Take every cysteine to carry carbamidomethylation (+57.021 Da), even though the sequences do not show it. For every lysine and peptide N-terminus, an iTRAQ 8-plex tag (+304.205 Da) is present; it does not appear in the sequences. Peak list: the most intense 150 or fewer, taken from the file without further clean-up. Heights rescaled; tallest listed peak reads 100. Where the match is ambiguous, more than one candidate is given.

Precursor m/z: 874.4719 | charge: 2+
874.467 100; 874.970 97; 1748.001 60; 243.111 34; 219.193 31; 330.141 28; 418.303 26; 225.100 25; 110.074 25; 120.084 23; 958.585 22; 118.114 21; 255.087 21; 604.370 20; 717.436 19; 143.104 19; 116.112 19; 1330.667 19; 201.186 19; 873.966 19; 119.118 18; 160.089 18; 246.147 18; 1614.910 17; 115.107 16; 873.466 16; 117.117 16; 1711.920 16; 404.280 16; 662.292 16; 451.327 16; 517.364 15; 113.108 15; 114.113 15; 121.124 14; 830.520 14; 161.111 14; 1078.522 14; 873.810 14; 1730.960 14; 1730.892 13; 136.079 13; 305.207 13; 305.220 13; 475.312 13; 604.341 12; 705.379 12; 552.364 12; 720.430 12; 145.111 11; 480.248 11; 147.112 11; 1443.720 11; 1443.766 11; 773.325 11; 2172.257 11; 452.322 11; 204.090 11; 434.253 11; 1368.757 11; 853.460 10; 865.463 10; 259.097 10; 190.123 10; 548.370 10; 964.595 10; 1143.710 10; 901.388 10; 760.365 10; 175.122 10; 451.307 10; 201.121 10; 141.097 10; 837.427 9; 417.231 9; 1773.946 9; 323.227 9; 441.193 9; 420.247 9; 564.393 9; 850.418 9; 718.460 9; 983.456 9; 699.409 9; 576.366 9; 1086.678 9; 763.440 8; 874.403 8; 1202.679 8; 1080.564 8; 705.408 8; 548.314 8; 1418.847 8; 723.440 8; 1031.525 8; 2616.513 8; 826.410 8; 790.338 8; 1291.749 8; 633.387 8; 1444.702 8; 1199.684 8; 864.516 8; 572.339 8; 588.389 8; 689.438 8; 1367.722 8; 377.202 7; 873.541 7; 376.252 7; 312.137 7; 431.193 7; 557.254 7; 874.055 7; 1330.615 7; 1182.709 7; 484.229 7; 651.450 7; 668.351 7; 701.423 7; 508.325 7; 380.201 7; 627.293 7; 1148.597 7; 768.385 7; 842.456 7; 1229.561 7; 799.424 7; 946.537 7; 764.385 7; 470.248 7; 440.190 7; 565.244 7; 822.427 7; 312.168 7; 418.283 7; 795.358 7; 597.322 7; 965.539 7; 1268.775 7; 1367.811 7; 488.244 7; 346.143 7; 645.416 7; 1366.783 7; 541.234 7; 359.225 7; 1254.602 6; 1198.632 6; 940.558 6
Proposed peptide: LGEILQQGFQSHS [firm]
Elemental formula: C70[13C]7H122N21[15N]O24
Error: +4.9 ppm
Bond coverage: 9 of 12
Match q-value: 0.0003
Neutral mass: 1746.929 Da
Peak identities:
- y(2), 243.111
- y(3), 330.141
- y(6), 662.292
- y(7), 790.338
- y(12), 1330.615
- b(1), 418.303
- b(2), 475.312
- b(3), 604.370
- b(4), 717.436
- b(5), 830.520
- b(6), 958.585
- y(2)-H2O, 225.100
- y(4)-H2O, 440.190
- y(7)-NH3, 773.325
- y(8)-NH3, 901.388
- b(6)-H2O, 940.558
- a(3), 576.366
- parent-H2O²⁺, 865.463
- parent²⁺, 874.467
- reporter, 113.108
- reporter, 114.113
- reporter, 115.107
- reporter, 116.112
- reporter, 117.117
- reporter, 118.114
- reporter, 119.118
- parent²⁺ isotope, 874.970

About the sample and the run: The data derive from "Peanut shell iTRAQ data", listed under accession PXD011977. Sample source (organism): Arachis hypogaea. Conditions of this sample: run type: fraction series; material: shell; extract: high-pH reversed-phase peptide fraction; itraq channels: mixed treatment conditions. Enzyme: trypsin. Note that the instrument was TripleTOF 5600.